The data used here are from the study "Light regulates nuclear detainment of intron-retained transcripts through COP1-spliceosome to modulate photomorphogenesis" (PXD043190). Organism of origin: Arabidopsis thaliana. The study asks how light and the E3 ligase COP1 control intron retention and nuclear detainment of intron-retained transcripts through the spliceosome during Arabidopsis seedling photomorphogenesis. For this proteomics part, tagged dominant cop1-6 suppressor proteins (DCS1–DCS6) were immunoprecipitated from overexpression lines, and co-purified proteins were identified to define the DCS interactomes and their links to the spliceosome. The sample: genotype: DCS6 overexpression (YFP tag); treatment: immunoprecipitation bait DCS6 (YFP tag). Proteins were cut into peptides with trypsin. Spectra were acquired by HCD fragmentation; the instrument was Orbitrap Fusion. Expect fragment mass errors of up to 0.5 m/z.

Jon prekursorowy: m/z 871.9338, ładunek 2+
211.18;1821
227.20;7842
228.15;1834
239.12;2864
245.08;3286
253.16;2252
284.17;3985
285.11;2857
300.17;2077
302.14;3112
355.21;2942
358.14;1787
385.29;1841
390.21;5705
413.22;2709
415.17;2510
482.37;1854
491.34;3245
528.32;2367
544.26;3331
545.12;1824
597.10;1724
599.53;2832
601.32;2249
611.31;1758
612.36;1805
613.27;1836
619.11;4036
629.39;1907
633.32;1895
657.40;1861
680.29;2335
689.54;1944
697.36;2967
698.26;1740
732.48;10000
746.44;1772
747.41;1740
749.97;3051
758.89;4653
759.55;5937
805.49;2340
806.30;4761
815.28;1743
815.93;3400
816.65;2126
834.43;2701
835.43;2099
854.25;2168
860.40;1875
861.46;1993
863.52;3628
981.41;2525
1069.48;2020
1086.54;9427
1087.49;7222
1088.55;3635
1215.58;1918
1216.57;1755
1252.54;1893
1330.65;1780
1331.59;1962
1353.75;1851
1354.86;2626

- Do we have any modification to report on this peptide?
  No reportable modification.

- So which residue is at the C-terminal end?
  Serine (S).

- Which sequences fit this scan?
  LLGEDEPEKLQTHFS
Estimated probability: 0.99

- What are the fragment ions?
  b2 227.20; y2 253.16; b3 284.17; a4 385.29; y3 390.21; b4 413.22; y4 491.34; b5 528.32; y9²⁺ 544.26; y5-H2O 601.32; y5 619.11; a6 629.39; b6 657.40; y6 732.48; y13²⁺ 758.89; y7 860.40; y9 1086.54; y9+i 1087.49; y10 1215.58; y10+i 1216.57; b11 1252.54; y11 1330.65; b12 1353.75

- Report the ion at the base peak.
  Ion: y6. m/z: 732.48. Corresponds to the last 6 residues (LQTHFS), charge 1+.

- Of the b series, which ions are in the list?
  b2, b3, b4, b5, b6, b11 and b12.

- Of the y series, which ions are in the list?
  y2, y3, y4, y5, y6, y7, y9, y10, y11 and y13.

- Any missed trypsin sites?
  1, located after K9.